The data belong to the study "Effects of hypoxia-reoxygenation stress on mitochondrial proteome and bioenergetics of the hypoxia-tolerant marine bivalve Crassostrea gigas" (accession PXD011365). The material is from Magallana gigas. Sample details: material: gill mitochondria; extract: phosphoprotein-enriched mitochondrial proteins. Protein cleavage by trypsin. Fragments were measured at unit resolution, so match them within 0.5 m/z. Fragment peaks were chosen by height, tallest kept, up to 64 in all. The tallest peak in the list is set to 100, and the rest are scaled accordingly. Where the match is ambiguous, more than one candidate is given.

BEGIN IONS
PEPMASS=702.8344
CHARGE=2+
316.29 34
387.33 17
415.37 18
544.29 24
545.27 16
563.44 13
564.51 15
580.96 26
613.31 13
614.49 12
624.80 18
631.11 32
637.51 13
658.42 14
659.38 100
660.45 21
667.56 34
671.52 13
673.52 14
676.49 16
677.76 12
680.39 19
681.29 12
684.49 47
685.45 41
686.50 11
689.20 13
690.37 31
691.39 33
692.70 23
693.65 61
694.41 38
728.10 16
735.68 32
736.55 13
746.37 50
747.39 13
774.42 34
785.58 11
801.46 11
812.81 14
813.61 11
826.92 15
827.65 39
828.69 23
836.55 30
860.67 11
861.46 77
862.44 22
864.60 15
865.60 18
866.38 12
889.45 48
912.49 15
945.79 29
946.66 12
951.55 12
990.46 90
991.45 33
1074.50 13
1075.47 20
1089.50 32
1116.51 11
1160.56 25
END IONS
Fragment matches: 659.38 y6; 774.42 y7 +D; 861.46 y8 +S; 990.46 y9 +E; 1089.50 y10 +V; 1160.56 y11 +A; 580.96 y11^2+; 637.51 y12^2+ +L; 316.29 b3 +MLA; 415.37 b4 +V; 544.29 b5 +E; 746.37 b7 +SD; 1116.51 b10 +PC(cam)L; 613.31 b6-H2O; 387.33 a4; 693.65 prec-H2O^2+; 660.45 y6 isotope; 747.39 b7 isotope; 862.44 y8 isotope; 991.45 y9 isotope
Suggested sequence: MLAVESDPC(cam)LGGR
Probability correct: 0.99
Other possibilities: -
Molecular formula: C57H97N17O20S2
Calculated mass: 1403.6537 Da
Explained intensity: 44%
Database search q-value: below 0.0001
Order not shown by the fragments: P8-L10, G11-R13